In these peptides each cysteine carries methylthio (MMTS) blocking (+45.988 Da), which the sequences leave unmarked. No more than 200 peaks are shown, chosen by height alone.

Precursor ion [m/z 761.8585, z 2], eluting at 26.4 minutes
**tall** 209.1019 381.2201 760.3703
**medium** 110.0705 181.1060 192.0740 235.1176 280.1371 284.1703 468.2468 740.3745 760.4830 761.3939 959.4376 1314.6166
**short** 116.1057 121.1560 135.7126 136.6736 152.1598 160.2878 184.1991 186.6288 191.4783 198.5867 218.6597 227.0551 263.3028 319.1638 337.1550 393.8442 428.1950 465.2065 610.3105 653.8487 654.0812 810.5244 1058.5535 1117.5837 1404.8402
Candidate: AHAGQVTCVAASPHK
Certainty: probable, 90%
Other candidates: none
Molecular formula: C63H103N21O19S2
Monoisotopic mass: 1521.7181 Da
Matched intensity: 50%
Bonds covered: 7 of 14
Organism: Mus musculus
Order not shown by the fragments: A1-H2, Q5-V6, T7-A11, H14-K15
Fragment assignments: imm H 110.0705 | a2 181.1060 | b2 209.1019 | internal-PH 235.1176 | b3 280.1371 | y2 284.1703 | b4 337.1550 | y3 381.2201 | y4 468.2468 | y9 959.4376 | y13 1314.6166

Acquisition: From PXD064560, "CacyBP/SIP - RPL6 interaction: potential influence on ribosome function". Source organism: Mus musculus. Sample details: strain: NB2a neuroblastoma cell line; material: cell lysate. Digestion protease: trypsin.